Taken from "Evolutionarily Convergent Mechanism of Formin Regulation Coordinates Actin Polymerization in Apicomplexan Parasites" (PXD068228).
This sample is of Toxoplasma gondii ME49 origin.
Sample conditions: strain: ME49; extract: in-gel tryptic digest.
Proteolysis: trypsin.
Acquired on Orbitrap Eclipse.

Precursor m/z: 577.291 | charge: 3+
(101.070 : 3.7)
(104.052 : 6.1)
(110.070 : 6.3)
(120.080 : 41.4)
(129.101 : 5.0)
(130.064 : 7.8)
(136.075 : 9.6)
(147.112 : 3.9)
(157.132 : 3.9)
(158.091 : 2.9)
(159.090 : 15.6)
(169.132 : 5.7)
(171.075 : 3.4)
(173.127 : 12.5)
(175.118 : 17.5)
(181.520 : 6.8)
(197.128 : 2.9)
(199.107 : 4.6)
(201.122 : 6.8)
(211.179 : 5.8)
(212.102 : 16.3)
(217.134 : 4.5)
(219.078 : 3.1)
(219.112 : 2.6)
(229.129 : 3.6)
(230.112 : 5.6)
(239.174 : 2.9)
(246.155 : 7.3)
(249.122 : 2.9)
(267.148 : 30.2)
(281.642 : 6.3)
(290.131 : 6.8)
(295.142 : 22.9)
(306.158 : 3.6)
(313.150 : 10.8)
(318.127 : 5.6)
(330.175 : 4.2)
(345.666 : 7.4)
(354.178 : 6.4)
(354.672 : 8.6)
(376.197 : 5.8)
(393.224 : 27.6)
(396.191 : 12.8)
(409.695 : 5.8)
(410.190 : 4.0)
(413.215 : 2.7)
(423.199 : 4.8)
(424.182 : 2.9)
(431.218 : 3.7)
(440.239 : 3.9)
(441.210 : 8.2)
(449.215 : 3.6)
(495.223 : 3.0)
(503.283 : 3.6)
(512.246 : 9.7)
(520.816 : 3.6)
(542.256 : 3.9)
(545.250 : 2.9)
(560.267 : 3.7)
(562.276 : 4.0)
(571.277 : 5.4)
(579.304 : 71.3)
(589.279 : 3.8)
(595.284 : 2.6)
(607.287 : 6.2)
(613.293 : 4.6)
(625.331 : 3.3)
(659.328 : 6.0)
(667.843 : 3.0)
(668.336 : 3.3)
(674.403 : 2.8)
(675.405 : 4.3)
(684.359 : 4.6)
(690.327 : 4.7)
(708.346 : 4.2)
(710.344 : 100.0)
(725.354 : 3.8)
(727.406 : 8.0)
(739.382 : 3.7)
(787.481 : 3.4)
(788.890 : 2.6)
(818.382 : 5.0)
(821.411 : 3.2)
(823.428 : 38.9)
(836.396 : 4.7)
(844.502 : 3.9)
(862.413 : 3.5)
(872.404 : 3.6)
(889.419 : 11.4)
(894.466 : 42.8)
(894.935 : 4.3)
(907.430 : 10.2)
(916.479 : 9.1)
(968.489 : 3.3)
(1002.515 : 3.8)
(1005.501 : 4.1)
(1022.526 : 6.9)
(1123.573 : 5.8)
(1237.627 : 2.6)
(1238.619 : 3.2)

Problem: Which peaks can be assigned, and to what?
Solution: [(101.070, "imm. Q"), (104.052, "imm. M"), (120.080, "imm. F"), (158.091, "y1-NH3"), (159.090, "imm. W"), (175.118, "y1"), (199.107, "int TP"), (212.102, "int PN"), (219.112, "int FA"), (229.129, "y2-NH3"), (230.112, "int TQ"), (246.155, "y2"), (249.122, "int FT"), (267.148, "a2"), (281.642, "y4-NH3²⁺"), (290.131, "int MW-CO"), (295.142, "b2"), (313.150, "int TPN"), (318.127, "int MW"), (376.197, "y3-NH3"), (393.224, "y3"), (396.191, "b3"), (441.210, "int PNTQ"), (512.246, "int PNTQA"), (562.276, "y4-NH3"), (571.277, "prec-H2O³⁺"), (579.304, "y4"), (589.279, "b5-H2O"), (607.287, "b5"), (625.331, "int PNTQAI"), (659.328, "y11-NH3²⁺"), (667.843, "y11²⁺"), (690.327, "b6-H2O"), (710.344, "y5"), (818.382, "b7-H2O"), (823.428, "y6"), (836.396, "b7"), (889.419, "b8-H2O"), (894.466, "y7"), (907.430, "b8"), (1002.515, "b9-H2O"), (1005.501, "y8-NH3"), (1022.526, "y8"), (1123.573, "y9"), (1237.627, "y10")]

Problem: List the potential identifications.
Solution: FFTPNTQAIMWFAR
P(correct): 99%